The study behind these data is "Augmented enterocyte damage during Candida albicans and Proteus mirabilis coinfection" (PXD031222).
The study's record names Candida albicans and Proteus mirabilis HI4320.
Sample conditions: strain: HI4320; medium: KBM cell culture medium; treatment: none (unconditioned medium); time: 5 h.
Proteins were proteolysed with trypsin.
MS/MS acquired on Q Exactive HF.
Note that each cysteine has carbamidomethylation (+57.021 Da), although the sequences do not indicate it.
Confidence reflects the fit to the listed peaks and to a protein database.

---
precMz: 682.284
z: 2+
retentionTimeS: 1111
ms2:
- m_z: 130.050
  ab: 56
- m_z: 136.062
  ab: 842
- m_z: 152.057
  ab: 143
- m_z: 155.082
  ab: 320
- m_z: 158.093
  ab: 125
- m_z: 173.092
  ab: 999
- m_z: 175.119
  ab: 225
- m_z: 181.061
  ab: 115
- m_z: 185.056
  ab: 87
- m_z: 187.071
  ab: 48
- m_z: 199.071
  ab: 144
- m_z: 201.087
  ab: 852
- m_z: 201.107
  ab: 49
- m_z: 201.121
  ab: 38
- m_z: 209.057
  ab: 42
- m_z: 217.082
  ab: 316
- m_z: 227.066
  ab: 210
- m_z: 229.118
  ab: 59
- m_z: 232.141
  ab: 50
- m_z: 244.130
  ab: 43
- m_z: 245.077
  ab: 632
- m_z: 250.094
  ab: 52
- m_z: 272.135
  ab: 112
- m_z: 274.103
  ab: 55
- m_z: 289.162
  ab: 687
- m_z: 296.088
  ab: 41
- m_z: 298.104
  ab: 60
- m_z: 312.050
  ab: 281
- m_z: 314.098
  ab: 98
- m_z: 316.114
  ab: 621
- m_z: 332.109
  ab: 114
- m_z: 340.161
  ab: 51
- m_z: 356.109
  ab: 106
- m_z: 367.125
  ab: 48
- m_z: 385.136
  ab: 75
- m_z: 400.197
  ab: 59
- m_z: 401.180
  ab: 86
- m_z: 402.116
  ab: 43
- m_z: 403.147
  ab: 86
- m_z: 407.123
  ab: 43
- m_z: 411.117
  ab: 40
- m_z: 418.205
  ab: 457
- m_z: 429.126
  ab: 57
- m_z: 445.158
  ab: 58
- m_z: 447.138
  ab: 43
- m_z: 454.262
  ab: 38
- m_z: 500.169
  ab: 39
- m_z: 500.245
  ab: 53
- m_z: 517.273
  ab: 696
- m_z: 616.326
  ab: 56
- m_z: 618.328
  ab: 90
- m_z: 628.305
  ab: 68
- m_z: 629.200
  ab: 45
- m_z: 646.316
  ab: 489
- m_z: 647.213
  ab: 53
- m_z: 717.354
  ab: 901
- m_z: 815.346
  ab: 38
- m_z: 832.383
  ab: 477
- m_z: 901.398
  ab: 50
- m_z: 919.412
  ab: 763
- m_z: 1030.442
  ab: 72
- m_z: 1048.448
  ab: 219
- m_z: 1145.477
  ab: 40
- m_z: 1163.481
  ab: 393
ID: AEDESDAEVEGGR, confident, 99%
Chemical formula: C52H82N16O27 | Intensity explained: 79% | Bond coverage: 11 of 12 | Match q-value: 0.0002 | Species: Proteus mirabilis | Measured neutral mass: 1362.553 Da | Cleavage: one end was not made by the enzyme
Fragment matches: y1 +R at 175.119; y2 +G at 232.141; y3 +G at 289.162; y4 +E at 418.205; y5 +V at 517.273; y6 +E at 646.316; y7 +A at 717.354; y8 +D at 832.383; y9 +S at 919.412; y10 +E at 1048.448; y11 +D at 1163.481; b2 +AE at 201.087; b3 +D at 316.114; b4 +E at 445.158; b6 +SD at 647.213; y1-NH3 at 158.093; y3-NH3 at 272.135; y4-H2O at 400.197; y4-NH3 at 401.180; y5-NH3 at 500.245; y6-H2O at 628.305; y8-NH3 at 815.346; y9-H2O at 901.398; y10-H2O at 1030.442; y11-H2O at 1145.477; b3-H2O at 298.104; b6-H2O at 629.200; a2 at 173.092; internal DA at 187.071; internal ES-H2O at 199.071; internal EV-CO at 201.121; internal ES at 217.082; internal ED-H2O at 227.066; internal EV at 229.118; internal ED at 245.077; internal SDA at 274.103; internal DES-H2O at 314.098; internal DES at 332.109; internal ESDA at 403.147; internal DESD at 447.138